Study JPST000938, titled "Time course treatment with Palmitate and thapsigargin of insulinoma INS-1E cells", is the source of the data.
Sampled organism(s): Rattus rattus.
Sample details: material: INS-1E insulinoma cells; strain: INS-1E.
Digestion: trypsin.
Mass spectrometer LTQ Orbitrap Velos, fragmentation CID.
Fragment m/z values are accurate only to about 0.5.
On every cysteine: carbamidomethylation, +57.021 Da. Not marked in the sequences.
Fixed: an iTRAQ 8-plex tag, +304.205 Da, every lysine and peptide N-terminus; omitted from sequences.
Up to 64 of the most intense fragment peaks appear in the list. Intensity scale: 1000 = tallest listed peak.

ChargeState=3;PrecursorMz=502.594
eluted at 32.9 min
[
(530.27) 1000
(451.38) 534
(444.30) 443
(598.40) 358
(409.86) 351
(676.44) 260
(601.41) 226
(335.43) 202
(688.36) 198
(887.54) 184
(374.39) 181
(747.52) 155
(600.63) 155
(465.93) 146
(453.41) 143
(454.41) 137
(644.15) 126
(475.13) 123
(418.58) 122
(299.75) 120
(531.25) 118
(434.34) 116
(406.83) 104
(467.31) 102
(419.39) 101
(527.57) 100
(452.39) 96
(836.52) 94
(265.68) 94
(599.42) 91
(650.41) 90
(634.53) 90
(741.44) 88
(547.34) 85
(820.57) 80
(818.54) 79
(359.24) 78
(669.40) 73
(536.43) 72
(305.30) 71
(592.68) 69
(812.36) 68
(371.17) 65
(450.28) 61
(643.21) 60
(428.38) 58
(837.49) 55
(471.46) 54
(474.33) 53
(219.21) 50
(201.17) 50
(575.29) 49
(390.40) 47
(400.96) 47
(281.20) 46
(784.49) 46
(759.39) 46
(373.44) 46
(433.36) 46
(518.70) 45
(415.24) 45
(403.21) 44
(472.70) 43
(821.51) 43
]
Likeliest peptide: ELEAASAPEER
Confidence: secure, 99%
Formula: C56[13C]7H104N17[15N]O24
Explained intensity: 46%
Bond coverage: 8 of 10
Observed mass: 1504.760 Da
Fragment ions:
433.36: y3
530.27: y4
265.68: y4++
601.41: y5
688.36: y6
759.39: y7
434.34: b1
547.34: b2
676.44: b3
747.52: b4
818.54: b5
409.86: b5++
453.41: b6++
415.24: y3-H2O
741.44: y7-H2O
406.83: y8-H2O++
887.54: b6-H2O
444.30: b6-H2O++
531.25: y4 iso1